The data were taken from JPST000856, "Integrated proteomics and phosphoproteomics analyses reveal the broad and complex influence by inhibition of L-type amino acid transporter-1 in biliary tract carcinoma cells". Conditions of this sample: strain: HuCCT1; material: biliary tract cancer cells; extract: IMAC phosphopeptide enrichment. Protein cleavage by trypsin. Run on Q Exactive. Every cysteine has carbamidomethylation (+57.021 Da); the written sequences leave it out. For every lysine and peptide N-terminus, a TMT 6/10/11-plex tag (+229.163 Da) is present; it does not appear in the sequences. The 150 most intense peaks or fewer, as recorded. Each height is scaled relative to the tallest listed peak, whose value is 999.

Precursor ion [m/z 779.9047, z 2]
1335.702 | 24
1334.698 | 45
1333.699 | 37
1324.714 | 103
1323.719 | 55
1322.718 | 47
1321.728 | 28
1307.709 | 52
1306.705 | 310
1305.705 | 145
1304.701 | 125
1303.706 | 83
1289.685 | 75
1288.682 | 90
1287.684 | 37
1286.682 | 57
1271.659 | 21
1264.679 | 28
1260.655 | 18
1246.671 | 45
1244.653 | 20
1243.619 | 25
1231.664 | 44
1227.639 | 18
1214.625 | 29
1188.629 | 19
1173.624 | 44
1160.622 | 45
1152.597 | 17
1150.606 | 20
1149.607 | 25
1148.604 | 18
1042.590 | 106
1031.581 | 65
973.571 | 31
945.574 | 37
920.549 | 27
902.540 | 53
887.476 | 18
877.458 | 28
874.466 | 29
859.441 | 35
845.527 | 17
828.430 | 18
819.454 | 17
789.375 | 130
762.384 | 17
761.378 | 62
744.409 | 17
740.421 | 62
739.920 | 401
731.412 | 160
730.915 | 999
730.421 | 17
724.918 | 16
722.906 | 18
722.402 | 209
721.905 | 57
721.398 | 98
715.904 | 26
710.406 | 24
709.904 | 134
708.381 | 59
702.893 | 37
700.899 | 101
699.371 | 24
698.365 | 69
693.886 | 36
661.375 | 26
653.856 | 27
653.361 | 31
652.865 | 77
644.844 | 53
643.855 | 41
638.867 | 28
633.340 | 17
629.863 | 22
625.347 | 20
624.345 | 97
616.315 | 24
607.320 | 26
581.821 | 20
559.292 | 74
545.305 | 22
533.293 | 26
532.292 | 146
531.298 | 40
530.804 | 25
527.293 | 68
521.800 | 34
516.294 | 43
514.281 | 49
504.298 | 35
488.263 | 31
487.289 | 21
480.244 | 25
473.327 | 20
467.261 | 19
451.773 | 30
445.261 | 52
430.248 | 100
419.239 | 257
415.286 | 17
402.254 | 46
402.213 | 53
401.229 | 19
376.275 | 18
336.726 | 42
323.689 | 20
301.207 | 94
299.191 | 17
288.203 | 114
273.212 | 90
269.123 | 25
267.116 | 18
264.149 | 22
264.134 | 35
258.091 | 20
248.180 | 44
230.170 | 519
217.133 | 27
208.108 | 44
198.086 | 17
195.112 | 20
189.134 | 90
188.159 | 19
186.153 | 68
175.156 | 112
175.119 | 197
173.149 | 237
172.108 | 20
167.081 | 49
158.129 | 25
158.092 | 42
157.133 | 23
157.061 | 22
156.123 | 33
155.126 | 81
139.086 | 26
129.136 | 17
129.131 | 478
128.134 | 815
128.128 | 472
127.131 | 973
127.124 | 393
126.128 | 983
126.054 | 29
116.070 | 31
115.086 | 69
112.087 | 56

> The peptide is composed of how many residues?
9 amino acid residues.

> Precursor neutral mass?
1557.795 Da, i.e. (m/z − 1.00728) × 2.

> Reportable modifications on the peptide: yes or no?
Yes. Modification list: phosphorylation on S6.

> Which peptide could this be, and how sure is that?
1. AEEGKS[+79.9663]PFR: 0.99

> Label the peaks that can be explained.
- 112.087: imm(R-NH3)
- 126.128: tag reporter
- 127.124: tag reporter
- 127.131: tag reporter
- 128.128: tag reporter
- 128.134: tag reporter
- 129.131: tag reporter
- 129.136: tag reporter
- 158.092: y1-NH3
- 175.119: y1
- 230.170: whole tag
- 273.212: a1
- 301.207: b1
- 401.229: y3-H2O
- 402.213: y3-NH3
- 402.254: a2
- 419.239: y3
- 430.248: b2
- 451.773: y6-H3PO4^2
- 487.289: b5^2
- 488.263: y4-H3PO4
- 516.294: y7-H3PO4^2
- 521.800: b6-H3PO4^2
- 531.298: a3
- 559.292: b3
- 616.315: b4
- 643.855: b8-H3PO4^2
- 730.915: precursor-H3PO4^2
- 731.412: precursor-H3PO4^2+i
- 902.540: y6-H3PO4
- 945.574: a5
- 973.571: b5
- 1031.581: y7-H3PO4
- 1042.590: b6-H3PO4
- 1160.622: y8-H3PO4

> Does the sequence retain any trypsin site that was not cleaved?
After K5; 1 in total.